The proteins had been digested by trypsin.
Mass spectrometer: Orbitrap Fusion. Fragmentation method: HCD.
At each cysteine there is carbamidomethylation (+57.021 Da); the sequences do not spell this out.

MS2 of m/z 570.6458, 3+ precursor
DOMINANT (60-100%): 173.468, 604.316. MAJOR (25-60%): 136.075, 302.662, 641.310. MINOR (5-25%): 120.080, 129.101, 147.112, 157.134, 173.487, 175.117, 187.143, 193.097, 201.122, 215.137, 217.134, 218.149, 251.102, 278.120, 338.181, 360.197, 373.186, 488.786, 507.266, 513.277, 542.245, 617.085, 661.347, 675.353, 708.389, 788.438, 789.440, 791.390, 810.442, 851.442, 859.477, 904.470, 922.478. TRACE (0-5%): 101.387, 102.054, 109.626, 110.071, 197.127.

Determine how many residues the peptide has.
16 residues in total.

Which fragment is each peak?
175.117 -> y1, 360.197 -> y3, 507.266 -> y4, 604.316 -> y5, 302.662 -> y5^2, 675.353 -> y6, 338.181 -> y6^2, 788.438 -> y7, 859.477 -> y8, 542.245 -> b5, 641.310 -> b6, 851.442 -> b8, 922.478 -> b9, 904.470 -> b9-H2O, 197.127 -> int PV, 373.186 -> int PFQ, 102.054 -> imm E, 120.080 -> imm F

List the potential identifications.
TPVEDVPLAIAPFQGR
Confidence in the match: confident

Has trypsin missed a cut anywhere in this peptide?
Missed cleavages: none.

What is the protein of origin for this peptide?
Splicing factor 3B subunit 3 (ROHU_026405, A0A498MBG5), residues 943 to 958.

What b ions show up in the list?
b5, b6, b8 and b9.

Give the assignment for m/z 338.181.
The ion y6^2 accounts for m/z 338.181: the last 6 residues (APFQGR), charge 2+.